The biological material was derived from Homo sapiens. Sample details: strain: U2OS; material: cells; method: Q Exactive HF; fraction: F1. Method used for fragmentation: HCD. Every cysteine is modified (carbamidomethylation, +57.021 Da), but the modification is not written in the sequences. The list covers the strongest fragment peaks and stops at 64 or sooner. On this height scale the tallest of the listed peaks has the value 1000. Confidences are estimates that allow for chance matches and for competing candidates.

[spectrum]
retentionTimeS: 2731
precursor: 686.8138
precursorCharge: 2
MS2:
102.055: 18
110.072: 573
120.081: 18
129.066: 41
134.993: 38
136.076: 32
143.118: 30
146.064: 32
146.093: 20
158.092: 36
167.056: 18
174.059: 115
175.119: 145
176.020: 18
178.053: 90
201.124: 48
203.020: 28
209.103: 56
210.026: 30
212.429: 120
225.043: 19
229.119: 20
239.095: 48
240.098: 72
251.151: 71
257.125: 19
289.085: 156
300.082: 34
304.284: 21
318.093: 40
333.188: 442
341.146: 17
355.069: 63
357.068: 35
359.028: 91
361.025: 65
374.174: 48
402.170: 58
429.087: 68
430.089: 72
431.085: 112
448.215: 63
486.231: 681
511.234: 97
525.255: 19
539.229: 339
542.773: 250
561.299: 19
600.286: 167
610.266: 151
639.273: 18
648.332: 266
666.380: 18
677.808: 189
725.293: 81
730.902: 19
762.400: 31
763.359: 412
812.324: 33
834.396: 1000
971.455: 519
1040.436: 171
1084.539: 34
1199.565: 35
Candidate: [Acetyl]-MDLHADSLDGTR (99%)
Elemental formula: C55H89N17O22S
Explained intensity: 82%
Protein match: Protein ZNF365 (ZNF365, Q70YC5)
Precursor neutral mass: 1371.613 Da
Peak assignments:
834.40: y8
486.23: y9²⁺
110.07: immonium H
971.46: y9
333.19: y3
763.36: y7
539.23: b4
648.33: y6
542.77: y10²⁺
677.81: p-H2O²⁺
1040.44: b9
600.29: y11²⁺
289.09: b2
610.27: b5
175.12: y1
174.06: b1
511.23: a4
725.29: b6
251.15: internal LH
448.22: y4
402.17: b3
209.10: internal HA
201.12: internal SL
374.17: a3
158.09: y1-NH3
1199.57: y11
1084.54: y10
812.32: b7
146.06: a1
229.12: internal DL
561.30: y5